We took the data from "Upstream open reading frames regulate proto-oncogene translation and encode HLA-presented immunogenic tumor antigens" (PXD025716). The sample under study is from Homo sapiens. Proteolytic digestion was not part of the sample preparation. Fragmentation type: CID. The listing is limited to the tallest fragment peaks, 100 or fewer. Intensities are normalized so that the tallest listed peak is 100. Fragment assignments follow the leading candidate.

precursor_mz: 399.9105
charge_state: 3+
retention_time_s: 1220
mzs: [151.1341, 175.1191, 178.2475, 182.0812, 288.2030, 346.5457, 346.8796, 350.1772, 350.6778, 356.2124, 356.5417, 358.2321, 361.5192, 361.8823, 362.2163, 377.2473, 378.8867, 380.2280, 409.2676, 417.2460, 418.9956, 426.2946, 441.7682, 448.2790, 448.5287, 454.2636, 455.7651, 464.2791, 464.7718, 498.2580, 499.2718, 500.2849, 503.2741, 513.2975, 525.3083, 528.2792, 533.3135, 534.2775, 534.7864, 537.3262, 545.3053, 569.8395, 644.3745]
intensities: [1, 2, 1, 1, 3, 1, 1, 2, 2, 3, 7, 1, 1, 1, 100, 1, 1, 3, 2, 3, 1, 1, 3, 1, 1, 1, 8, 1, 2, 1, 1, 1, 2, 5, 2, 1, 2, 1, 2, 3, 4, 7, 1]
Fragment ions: {"288.2030": "y(2)+", "409.2676": "b(3)-NH3+", "417.2460": "y(3)+", "426.2946": "b(3)+", "455.7651": "b(7)++", "525.3083": "b(8)-NH3++", "528.2792": "y(4)-NH3+", "537.3262": "b(4)-NH3+", "545.3053": "y(4)+", "644.3745": "y(5)+"}
Leading candidate: RRLQVQERL
P(correct): 0.90
Mods: none
Precursor error: -0.4 ppm
Matched intensity: 14%
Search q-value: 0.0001
Order not shown by the fragments: R1-L3, R8-L9